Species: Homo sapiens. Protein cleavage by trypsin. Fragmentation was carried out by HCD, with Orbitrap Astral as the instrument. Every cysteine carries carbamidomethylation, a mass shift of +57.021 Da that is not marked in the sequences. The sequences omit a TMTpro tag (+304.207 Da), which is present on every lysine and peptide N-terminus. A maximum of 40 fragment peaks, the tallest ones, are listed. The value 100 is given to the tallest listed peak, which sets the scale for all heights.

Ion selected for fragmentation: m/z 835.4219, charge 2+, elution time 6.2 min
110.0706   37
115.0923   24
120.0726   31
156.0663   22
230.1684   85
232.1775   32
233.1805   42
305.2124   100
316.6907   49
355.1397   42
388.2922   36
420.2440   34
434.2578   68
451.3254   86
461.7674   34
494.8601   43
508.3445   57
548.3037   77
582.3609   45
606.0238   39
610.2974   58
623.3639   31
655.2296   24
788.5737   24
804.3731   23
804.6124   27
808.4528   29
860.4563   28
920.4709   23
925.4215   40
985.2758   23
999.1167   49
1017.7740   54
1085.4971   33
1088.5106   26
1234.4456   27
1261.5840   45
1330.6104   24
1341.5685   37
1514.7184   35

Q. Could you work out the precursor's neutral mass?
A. Mass (neutral) 1668.829 Da, computed as (m/z − 1.00728) × 2.

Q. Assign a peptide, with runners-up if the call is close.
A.
#1 ENFDDYMK	confident, 99%

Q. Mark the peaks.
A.
451.33,y1
582.36,y2
860.46,y4
434.26,b1
548.30,b2
925.42,b5

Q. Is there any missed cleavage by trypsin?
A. The peptide contains none.

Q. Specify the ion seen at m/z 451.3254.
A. The peak at m/z 451.3254 is the ion y1, which here means the last residue (K), charge 1+.

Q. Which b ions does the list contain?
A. b1, b2 and b5.